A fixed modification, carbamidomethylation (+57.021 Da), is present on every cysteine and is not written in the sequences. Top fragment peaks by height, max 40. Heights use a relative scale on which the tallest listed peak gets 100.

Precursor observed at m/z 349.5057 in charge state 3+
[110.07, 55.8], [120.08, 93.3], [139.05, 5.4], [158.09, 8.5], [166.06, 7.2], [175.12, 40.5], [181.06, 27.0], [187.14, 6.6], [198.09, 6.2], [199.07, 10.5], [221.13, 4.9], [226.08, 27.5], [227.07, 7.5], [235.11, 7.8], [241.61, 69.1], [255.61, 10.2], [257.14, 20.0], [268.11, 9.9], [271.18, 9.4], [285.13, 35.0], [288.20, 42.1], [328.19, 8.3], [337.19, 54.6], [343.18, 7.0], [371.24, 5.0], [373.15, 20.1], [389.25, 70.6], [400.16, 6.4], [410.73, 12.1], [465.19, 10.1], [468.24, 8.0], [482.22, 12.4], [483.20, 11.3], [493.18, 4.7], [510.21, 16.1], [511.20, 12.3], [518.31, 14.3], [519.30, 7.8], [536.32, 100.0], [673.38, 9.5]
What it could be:
1. (pyro)-QDFHFTLR [firm, 99%]
PTMs: cyclisation to pyroglutamate on the N-terminus | Explained intensity: 69% | Protein match: UDP-GalNAc:beta-1,3-N-acetylgalactosaminyltransferase 1 (B3GALNT1, O75752) | Protein positions: 61-68 | Taxon: Homo sapiens | Observed mass: 1045.495 Da
Fragment matches:
175.12 y1
288.20 y2
389.25 y3
536.32 y4
673.38 y5
337.19 y5 2+
410.73 y6 2+
468.24 y7 2+
227.07 b2
158.09 y1-NH3
271.18 y2-NH3
371.24 y3-H2O
518.31 y4-H2O
328.19 y5-H2O 2+
493.18 b4-H2O
199.07 a2
257.14 internal-FH-CO
285.13 internal-FH
400.16 internal-DFH
110.07 imm. H
120.08 imm. F

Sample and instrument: The sample was sourced from Homo sapiens. Digest: trypsin. The peptide ions were fragmented by HCD.